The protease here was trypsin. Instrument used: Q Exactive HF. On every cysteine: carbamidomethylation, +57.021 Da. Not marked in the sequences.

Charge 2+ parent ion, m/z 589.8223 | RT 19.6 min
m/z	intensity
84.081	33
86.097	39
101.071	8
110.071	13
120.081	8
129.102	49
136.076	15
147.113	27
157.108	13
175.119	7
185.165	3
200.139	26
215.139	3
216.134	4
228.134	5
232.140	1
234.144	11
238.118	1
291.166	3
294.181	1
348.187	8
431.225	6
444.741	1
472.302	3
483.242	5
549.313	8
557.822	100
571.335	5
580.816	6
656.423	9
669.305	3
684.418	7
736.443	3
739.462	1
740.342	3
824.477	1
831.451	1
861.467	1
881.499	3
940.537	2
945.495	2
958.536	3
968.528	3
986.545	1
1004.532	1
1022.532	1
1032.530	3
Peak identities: y1 at 147.113; y2 at 234.144; y3 at 291.166; y4 at 348.187; y10 at 1022.532; b5 at 571.335; b6 at 684.418; b7 at 831.451; b8(2+) at 444.741; b9 at 945.495; b10 at 1032.530; y1-H2O at 129.102; y2-H2O at 216.134; y5-CH4SO at 431.225; y10-CH4SO at 958.536; b8-CH4SO at 824.477; b9-CH4SO at 881.499; b10-CH4SO at 968.528; a6 at 656.423; a10 at 1004.532; parent-CH4SO(2+) at 557.822; parent-H2O(2+) at 580.816; K-NH3 immonium at 84.081; L/I immonium at 86.097; F immonium at 120.081
Sequence: RPFVAIM[+15.9949]GGSK (99%)
Modified residues: oxidation on M7; Calculated monoisotopic mass: 1177.6278 Da; Precursor mass error: +1.9 ppm; Bonds covered: 7 of 10; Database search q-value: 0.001; Neutral mass: 1177.630 Da; Order taken from the database: P2-A5